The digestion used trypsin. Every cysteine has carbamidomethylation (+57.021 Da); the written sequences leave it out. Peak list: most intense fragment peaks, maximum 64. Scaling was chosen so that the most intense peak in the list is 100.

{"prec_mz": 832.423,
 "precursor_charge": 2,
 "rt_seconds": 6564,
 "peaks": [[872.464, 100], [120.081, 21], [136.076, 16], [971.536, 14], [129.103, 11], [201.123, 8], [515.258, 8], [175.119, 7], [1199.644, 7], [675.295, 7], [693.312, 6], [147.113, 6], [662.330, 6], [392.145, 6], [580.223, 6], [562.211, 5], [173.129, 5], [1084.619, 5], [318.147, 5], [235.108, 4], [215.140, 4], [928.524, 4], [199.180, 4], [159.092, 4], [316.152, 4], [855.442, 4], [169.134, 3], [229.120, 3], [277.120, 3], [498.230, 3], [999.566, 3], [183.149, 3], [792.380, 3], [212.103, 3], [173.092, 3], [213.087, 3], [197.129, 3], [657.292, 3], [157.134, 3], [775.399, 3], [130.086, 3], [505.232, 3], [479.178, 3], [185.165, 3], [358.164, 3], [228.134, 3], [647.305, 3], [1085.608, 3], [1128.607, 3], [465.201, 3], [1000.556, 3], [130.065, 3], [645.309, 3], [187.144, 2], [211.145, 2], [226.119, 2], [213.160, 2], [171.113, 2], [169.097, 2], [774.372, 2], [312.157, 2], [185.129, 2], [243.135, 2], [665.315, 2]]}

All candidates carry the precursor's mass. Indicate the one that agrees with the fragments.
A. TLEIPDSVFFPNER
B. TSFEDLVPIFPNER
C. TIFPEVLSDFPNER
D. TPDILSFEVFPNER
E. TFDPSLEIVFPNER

B, sequence TSFEDLVPIFPNER. The b and y ion matches total 5 for A, 11 for B, 4 for C, 3 for D and 3 for E.

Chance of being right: 99%
Fragment annotation:
- 120.081: imm F
- 169.134: int VP-CO
- 175.119: y1
- 183.149: int PI-CO
- 185.165: int LV-CO
- 197.129: int VP
- 201.123: int DL-CO
- 211.145: int PI
- 212.103: int PN
- 213.160: int LV
- 229.120: int DL
- 235.108: int SF
- 277.120: int FE
- 318.147: b3-H2O
- 358.164: int EDL
- 392.145: int FED
- 465.201: b4
- 479.178: int SFED
- 498.230: y4-NH3
- 505.232: int FEDL
- 515.258: y4
- 562.211: b5-H2O
- 580.223: b5
- 645.309: y5-NH3
- 662.330: y5
- 665.315: a6
- 675.295: b6-H2O
- 693.312: b6
- 774.372: b7-H2O
- 792.380: b7
- 855.442: y7-NH3
- 872.464: y7
- 971.536: y8
- 1084.619: y9
- 1199.644: y10